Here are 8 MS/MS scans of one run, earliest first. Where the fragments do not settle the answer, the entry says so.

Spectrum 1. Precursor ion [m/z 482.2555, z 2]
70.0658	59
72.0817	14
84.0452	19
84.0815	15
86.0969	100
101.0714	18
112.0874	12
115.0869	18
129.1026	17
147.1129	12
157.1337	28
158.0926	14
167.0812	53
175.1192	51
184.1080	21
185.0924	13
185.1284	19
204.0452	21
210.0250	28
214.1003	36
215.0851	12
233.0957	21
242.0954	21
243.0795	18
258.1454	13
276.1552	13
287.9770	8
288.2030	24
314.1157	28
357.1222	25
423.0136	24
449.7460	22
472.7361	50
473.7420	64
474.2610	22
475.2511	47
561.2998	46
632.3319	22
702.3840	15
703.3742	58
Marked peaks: [(175.1192, "y1"), (158.0926, "y1-NH3"), (473.7420, "prec-NH3^2"), (84.0452, "immonium Q-NH3"), (84.0815, "immonium K-NH3"), (101.0714, "immonium Q"), (112.0874, "immonium R-NH3")]
Proposed sequence: KAAAQM[Oxidation]ATR
P(correct): 25%
Competing matches: LM[Oxidation]DLEGIR at M+1 - 10%

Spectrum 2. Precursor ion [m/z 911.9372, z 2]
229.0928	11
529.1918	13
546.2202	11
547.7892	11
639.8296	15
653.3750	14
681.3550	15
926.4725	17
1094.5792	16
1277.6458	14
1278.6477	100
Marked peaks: [(653.3750, "y7"), (1277.6458, "y14"), (546.2202, "b5"), (681.3550, "y15-NH3^2"), (529.1918, "b5-NH3")]
Proposed sequence: SENNTPSPANGTPAPAAAR
P(correct): 60%

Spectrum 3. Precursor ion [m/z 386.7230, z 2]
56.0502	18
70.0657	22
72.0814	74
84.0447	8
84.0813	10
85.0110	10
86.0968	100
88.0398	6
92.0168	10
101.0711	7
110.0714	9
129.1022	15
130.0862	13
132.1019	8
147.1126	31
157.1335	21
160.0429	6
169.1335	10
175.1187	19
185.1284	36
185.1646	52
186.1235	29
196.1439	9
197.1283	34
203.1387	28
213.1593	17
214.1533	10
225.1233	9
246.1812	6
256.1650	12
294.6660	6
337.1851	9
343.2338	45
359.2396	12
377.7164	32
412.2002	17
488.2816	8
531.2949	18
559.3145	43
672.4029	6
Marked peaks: [(147.1126, "y1"), (246.1812, "y2"), (343.2338, "y3"), (531.2949, "y5"), (129.1022, "y1-H2O"), (130.0862, "y1-NH3"), (225.1233, "b2-NH3"), (412.2002, "b4-H2O"), (101.0711, "a1"), (214.1533, "a2"), (377.7164, "prec-H2O^2"), (169.1335, "internal-PV-CO"), (197.1283, "internal-PV"), (70.0657, "immonium P"), (72.0814, "immonium V"), (84.0447, "immonium Q-NH3"), (84.0813, "immonium K-NH3"), (86.0968, "immonium L/I")]
Proposed sequence: QLGMPVK
P(correct): 70%

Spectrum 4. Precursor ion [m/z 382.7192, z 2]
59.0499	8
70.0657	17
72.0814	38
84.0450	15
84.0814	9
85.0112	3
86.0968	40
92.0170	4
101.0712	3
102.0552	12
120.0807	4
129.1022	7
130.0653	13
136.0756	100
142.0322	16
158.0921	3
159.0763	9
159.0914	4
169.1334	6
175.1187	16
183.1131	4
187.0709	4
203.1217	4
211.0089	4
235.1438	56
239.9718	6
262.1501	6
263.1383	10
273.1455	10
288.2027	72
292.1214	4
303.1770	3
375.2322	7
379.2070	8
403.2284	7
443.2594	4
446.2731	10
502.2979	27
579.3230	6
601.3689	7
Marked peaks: no ion series assigned
Proposed sequence: unidentified

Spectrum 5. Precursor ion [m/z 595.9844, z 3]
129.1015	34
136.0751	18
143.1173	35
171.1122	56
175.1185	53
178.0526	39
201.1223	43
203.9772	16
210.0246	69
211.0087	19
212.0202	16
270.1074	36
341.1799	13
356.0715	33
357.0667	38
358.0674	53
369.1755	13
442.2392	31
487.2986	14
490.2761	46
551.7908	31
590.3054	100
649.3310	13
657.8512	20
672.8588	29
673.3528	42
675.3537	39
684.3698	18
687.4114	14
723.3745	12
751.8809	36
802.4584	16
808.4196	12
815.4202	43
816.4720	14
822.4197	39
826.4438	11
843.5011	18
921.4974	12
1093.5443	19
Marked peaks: no ion series assigned
Proposed sequence: no confident match

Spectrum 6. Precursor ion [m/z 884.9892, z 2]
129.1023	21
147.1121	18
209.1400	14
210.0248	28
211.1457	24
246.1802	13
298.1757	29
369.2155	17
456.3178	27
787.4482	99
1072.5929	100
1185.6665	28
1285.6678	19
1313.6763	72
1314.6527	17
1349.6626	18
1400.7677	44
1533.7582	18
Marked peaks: [(787.4482, "y7"), (1072.5929, "y10"), (1185.6665, "y11"), (1400.7677, "y13"), (298.1757, "b3"), (369.2155, "b4"), (211.1457, "internal-PL")]
Proposed sequence: SPLASQLGEVPAPLYAR
P(correct): 85%
Bond coverage: 5 of 16; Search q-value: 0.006; Protein: Histidine utilization repressor (hutC, Q9HU78); Protein's organism: Pseudomonas aeruginosa; Order taken from the database: S1-L3, S5-Q6, G8-V10, P11-R17

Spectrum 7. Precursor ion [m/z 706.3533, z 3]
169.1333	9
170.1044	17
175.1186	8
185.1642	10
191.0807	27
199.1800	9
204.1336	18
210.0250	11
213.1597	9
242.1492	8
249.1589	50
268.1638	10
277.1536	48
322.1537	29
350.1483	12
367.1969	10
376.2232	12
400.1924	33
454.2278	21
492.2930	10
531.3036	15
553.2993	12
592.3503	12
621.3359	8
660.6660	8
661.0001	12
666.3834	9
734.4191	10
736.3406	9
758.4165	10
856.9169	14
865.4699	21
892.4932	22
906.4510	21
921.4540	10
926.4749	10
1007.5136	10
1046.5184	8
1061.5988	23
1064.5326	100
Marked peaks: no ion series assigned
Proposed sequence: not identified
Seems to contain ions of: YWGDGTLEFLGR/2 at m/z 707.34, with y1 175.1186, b2 350.1483, y4 492.2930, y5 621.3359, y6 734.4191, y8 892.4932, y9 1007.5136, y10 1064.5326

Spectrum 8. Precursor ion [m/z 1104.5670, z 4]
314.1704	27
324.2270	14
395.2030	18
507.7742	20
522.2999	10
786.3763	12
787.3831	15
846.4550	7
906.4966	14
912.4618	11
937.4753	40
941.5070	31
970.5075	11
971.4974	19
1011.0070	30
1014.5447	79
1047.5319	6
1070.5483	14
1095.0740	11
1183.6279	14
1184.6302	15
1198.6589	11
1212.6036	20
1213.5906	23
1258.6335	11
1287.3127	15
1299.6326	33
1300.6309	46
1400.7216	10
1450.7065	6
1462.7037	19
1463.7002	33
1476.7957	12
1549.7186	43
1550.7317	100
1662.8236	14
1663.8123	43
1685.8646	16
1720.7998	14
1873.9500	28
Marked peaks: no ion series assigned
Proposed sequence: unknown

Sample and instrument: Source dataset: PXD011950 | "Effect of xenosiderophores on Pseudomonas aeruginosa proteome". This sample is of Pseudomonas aeruginosa PAO1 origin. Experimental condition: strain: PAO1; material: cell lysate; medium: iron-starvation medium. Protease used: trypsin. Source instrument: Q Exactive.